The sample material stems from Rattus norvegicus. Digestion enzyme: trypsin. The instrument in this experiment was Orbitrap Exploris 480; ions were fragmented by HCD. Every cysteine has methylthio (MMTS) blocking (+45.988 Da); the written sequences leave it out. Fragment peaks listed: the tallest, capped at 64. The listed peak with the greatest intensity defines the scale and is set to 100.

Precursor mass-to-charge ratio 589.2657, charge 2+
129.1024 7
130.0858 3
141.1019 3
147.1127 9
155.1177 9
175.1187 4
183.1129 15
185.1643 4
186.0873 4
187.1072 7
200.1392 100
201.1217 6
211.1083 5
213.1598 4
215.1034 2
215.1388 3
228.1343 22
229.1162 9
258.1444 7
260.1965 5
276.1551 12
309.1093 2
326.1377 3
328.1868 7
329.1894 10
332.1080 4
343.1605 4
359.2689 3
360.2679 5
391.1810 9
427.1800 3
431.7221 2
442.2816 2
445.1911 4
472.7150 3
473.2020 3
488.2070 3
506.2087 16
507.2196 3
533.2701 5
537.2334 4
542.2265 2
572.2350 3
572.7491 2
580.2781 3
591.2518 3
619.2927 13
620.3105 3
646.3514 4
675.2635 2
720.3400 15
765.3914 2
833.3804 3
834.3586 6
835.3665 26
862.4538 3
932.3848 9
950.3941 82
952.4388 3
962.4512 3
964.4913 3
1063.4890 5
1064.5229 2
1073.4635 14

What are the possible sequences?
NLDDTIDDEK, 0.99

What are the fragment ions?
* 129.10 = y1-H2O
* 130.09 = y1-NH3
* 147.11 = y1
* 200.14 = a2
* 201.12 = int. LD-CO
* 211.11 = b2-NH3
* 215.14 = int. TI
* 228.13 = b2
* 229.12 = int. LD
* 258.14 = y2-H2O
* 276.16 = y2
* 326.14 = b3-NH3
* 332.11 = int. DDT
* 343.16 = b3
* 391.18 = y3
* 445.19 = int. LDDT
* 506.21 = y4
* 619.29 = y5
* 720.34 = y6
* 835.37 = y7
* 932.38 = y8-H2O
* 950.39 = y8

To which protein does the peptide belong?
Polyadenylate-binding protein (Pabpc4, G3V9N0), residues 300 to 309 (not unique: other genes encoding it, 1).

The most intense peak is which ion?
m/z 200.1392, ion a2, the first 2 residues (NL), charge 1+, minus CO.

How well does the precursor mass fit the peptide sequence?
The deviation from the calculated m/z of 589.2646 is +1.9 ppm.

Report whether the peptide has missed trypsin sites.
No site was missed.